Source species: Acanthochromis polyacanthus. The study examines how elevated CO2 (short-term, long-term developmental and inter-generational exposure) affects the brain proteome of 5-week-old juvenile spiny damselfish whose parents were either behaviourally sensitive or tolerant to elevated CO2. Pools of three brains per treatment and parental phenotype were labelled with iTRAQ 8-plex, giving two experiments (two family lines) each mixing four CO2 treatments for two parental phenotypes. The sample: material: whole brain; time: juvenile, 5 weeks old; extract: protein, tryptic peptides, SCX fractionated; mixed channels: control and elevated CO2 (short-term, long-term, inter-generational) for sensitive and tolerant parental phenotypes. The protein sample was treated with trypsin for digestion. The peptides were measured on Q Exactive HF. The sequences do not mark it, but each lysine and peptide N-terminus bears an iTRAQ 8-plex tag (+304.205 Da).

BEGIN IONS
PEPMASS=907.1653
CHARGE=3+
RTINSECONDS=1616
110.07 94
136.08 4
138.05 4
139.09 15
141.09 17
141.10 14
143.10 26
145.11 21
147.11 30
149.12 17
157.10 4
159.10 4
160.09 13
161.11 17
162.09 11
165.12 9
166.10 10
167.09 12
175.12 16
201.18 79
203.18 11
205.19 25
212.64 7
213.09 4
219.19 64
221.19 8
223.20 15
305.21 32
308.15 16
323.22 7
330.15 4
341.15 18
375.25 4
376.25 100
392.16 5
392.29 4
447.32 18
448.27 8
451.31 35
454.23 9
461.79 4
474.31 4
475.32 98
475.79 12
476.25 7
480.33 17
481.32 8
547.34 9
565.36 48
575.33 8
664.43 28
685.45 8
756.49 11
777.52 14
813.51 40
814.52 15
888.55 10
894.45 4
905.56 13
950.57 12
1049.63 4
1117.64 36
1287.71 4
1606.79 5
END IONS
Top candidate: AVPLAGHVGFDSM[Oxidation]PDQLVNK, fairly high, 90%
PTMs: oxidation on M13
Formula: C107[13C]14H195N31[15N]2O35S
Calculated mass: 2718.4624 Da
Error: +4.3 ppm
Intensity explained: 53%
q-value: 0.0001
Peak annotations:
451.31 y1
565.36 y2
664.43 y3
905.56 y5
1117.64 y7
376.25 b1
475.32 b2
685.45 b4
756.49 b5
813.51 b6
950.57 b7
475.79 b7++
1049.63 b8
888.55 y5-NH3
1287.71 y9-CH4SO
447.32 a2
157.10 internal VG
213.09 internal PD
341.15 internal PDQ
454.23 internal PDQL
575.33 internal PLAGHV
110.07 imm(H)
305.21 cleaved tag